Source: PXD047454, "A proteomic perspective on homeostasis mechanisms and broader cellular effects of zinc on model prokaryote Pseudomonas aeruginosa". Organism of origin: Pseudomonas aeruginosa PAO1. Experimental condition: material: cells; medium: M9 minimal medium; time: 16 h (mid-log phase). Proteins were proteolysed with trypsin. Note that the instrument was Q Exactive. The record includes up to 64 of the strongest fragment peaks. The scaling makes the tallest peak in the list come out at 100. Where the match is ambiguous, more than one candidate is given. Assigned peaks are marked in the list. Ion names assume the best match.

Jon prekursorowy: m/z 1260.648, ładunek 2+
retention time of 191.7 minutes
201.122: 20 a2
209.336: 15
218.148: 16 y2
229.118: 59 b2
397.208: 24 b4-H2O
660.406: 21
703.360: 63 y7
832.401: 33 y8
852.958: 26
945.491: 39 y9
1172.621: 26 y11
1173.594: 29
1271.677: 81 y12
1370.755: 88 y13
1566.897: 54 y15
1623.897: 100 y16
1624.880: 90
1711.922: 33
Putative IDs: {"DLVSFM(ox)TSGPVVVQVLEGEDAIAK": "highly likely"}
Modifications: oxidation on M6
Monoisotopic mass: 2519.2829 Da
Cleavages seen: 10 of 23
Source protein: Nucleoside diphosphate kinase (ndk, Q59636)
Taxon: Pseudomonas aeruginosa